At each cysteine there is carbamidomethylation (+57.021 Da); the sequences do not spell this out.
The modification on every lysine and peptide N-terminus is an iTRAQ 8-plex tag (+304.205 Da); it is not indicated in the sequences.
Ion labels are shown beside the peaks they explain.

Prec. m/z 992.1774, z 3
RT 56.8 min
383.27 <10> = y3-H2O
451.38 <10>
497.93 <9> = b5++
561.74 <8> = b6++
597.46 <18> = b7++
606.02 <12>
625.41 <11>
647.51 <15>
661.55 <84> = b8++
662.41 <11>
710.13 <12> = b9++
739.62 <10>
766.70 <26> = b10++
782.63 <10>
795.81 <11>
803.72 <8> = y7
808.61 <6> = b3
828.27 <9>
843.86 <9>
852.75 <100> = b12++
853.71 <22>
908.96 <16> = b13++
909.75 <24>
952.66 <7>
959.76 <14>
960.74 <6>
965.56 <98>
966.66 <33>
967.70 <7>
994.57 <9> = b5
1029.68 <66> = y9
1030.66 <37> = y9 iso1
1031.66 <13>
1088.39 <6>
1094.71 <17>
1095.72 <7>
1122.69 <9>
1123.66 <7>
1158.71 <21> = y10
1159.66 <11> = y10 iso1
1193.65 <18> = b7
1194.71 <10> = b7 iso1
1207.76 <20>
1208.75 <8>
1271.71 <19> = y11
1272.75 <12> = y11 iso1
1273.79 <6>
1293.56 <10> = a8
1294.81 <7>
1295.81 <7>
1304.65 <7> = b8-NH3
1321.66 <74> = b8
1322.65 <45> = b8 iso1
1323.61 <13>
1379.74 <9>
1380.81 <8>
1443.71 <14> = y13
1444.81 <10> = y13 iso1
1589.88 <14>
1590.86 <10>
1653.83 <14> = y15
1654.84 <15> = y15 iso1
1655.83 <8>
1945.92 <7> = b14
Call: W[+31.9898]REGEQAQPLGDLEPEAM[+15.9949]LAILR
Certainty: 80%
Not ruled out: W[+31.9898]REGEQAQPLGDLEP[+15.9949]EAMLAILR, 5%
Same sequence; the site is what is uncertain.
Measured neutral mass: 2973.510 Da

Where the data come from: The sample was sourced from Rattus rattus. Sample details: material: INS-1E insulinoma cells; strain: INS-1E. Protease for the digest: trypsin. The instrument in this experiment was LTQ Orbitrap Velos; ions were fragmented by CID. Low-resolution MS/MS; allow 0.5 m/z on fragment masses.